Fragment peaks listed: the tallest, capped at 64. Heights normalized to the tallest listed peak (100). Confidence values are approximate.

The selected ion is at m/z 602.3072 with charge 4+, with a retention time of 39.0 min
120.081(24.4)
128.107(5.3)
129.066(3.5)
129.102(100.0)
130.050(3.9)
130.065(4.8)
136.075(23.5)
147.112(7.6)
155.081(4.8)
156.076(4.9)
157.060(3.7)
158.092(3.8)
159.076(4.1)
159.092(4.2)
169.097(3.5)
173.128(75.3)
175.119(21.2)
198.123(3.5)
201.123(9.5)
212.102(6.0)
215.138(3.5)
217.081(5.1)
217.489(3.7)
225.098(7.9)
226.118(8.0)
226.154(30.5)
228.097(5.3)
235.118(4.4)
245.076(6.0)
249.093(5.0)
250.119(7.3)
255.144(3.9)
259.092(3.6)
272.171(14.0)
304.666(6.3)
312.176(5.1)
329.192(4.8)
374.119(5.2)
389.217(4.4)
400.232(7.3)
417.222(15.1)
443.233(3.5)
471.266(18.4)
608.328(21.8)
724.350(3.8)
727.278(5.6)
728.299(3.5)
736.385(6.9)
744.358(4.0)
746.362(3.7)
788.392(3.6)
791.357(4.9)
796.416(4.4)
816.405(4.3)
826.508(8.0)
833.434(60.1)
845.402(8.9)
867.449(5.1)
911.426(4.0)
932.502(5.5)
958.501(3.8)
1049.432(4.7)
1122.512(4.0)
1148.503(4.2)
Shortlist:
* SLPKPKYTGEDEEVPQHAQPR - probable
Elemental formula: C105H164N30O35
Precursor error: +0.9 ppm
Share of listed intensity explained: 55%
Bonds covered: 9 of 20
Order taken from the database: S1-L2, P3-E13
Peak assignments: 175.119 = y1 | 272.171 = y2 | 400.232 = y3 | 471.266 = y4 | 608.328 = y5 | 304.666 = y5^2+ | 736.385 = y6 | 833.434 = y7 | 417.222 = y7^2+ | 932.502 = y8 | 201.123 = b2 | 158.092 = y1-17 | 255.144 = y2-17 | 816.405 = y7-17 | 173.128 = a2 | 159.076 = int(TG) | 198.123 = int(PQ-28) | 217.081 = int(ED-28) | 226.118 = int(PQ) | 226.154 = int(PK) | 245.076 = int(ED) | 259.092 = int(EE) | 374.119 = int(EDE) | 389.217 = int(PKY) | 136.075 = imm. Y

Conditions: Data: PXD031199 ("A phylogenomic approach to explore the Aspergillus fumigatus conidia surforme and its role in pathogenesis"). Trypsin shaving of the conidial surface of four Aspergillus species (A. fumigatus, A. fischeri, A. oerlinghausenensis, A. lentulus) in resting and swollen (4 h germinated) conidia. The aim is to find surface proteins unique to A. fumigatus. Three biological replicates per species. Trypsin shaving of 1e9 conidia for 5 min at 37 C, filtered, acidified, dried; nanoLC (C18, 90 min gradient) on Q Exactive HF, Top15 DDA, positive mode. Sample conditions: material: conidial surface peptides (trypsin shaving); medium: potato dextrose agar. The proteins were cleaved with trypsin. Data were collected on Q Exactive HF.